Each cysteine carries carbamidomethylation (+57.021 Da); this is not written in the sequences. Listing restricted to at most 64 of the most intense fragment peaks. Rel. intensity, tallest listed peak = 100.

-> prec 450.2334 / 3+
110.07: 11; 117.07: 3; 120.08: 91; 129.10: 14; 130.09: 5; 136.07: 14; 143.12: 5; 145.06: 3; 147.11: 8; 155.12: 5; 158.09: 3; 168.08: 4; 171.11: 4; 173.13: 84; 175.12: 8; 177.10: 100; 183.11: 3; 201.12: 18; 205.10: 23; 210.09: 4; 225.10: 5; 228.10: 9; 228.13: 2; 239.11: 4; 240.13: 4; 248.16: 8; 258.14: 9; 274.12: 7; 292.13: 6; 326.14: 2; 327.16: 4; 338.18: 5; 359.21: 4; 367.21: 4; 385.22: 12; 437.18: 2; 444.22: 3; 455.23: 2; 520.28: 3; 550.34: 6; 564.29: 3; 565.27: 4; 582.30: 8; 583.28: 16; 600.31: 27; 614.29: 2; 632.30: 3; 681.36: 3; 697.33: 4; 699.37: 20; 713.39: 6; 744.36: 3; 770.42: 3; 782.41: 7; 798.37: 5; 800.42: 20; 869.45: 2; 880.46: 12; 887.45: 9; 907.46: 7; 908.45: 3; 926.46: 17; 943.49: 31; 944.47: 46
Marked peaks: [(147.11, "y1 +K"), (248.16, "y2 +T"), (385.22, "y3 +H"), (600.31, "y5 +QS"), (699.37, "y6 +V"), (800.42, "y7 +T"), (887.45, "y8 +S"), (944.47, "y9 +G"), (205.10, "b2 +GF"), (292.13, "b3 +S"), (129.10, "y1-H2O"), (130.09, "y1-NH3"), (367.21, "y3-H2O"), (455.23, "y4-NH3"), (582.30, "y5-H2O"), (583.28, "y5-NH3"), (681.36, "y6-H2O"), (782.41, "y7-H2O"), (926.46, "y9-H2O"), (520.28, "y10-H2O 2+"), (564.29, "y11-NH3 2+"), (274.12, "b3-H2O"), (632.30, "b7-H2O"), (177.10, "a2"), (444.22, "precursor-H2O 3+"), (117.07, "int. GS-CO"), (143.12, "int. LG-CO"), (145.06, "int. GS"), (171.11, "int. LG"), (173.13, "int. SL-CO"), (183.11, "int. SL-H2O"), (201.12, "int. SL"), (225.10, "int. SH"), (228.13, "int. VQ"), (239.11, "int. HT"), (240.13, "int. SLG-H2O"), (258.14, "int. SLG"), (326.14, "int. SHT"), (110.07, "imm. H"), (120.08, "imm. F")]
Peptide call: GFSLGSTVQSHTK
Match probability: 0.99
Calculated mass: 1347.6783 Da
Error: +0.1 ppm
Cleavages seen: 10 of 12

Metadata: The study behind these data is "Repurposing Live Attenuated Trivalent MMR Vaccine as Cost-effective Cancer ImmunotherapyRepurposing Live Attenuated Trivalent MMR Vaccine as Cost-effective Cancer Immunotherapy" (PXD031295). The sample material stems from Mus musculus. Sample conditions: strain: Hepa 1-6 syngeneic tumor; material: tumor tissue, formalin-fixed paraffin-embedded. The enzyme used for digestion was trypsin. Measurements were performed with Orbitrap Exploris 480 as the instrument.